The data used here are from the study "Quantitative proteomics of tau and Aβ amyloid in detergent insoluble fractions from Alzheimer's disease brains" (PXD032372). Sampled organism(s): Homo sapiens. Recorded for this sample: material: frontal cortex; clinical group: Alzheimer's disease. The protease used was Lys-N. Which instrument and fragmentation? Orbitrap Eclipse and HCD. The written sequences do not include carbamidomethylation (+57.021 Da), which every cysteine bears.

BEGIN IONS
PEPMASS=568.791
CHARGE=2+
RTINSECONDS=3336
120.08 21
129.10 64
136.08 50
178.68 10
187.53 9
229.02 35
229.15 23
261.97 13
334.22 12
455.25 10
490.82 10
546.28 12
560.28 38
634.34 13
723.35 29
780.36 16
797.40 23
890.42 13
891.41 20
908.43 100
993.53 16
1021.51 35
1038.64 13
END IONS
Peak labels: {"908.43": "b8", "136.08": "Y immonium", "560.28": "b5", "1021.51": "b9", "723.35": "b6", "229.15": "y2", "780.36": "b7", "890.42": "b8-H2O"}
Assignment: KASCLYGQLP
ID confidence: 99%
Lower-ranked matches: none close
Molecular formula: C50H81N13O15S
Bonds covered: 5 of 9
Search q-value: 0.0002
From protein: Glutathione S-transferase P (GSTP1, P09211)
Position in protein: 45-54
Taxon: Homo sapiens